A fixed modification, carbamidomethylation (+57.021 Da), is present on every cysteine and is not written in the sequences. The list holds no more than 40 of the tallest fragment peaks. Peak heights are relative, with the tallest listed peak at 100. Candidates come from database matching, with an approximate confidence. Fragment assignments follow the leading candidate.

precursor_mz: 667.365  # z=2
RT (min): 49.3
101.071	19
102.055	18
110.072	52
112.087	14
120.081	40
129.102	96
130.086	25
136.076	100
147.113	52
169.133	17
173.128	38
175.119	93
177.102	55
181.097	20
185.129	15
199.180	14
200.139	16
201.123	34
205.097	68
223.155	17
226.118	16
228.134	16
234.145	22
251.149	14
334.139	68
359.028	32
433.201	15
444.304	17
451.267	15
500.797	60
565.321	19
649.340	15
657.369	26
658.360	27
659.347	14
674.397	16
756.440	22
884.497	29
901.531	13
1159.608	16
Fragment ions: y1 +R 175.119; y3 +LR 444.304; y5 +TE 674.397; y7(2+) +QV 451.267; y8(2+) +V 500.797; y9(2+) +E 565.321; b2 +GF 205.097; b3 +E 334.139; b10 1159.608; y5-NH3 657.369; y6-NH3 756.440; y7-NH3 884.497; a2 177.102; precursor-H2O(2+) 658.360; VT-CO internal 173.128; VQ-CO internal 200.139; VT internal 201.123; VQ internal 228.134; imm Q 101.071; imm E 102.055; imm R-NH3 112.087; imm F 120.081
Leading candidate: GFEVQVTELRR
Probability: 99%
Modified residues: none
Chemical formula: C58H96N18O18
Calculated mass: 1332.7150 Da
Backbone bonds with an ion: 6 of 10
Protein's organism: Mus musculus
Neutral mass: 1332.715 Da

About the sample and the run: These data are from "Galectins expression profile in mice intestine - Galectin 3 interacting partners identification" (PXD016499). The sample was prepared from Mus musculus. Sample conditions: strain: C57BL/6; material: jejunum enterocytes. The proteins had been digested by trypsin. Fragmentation: HCD.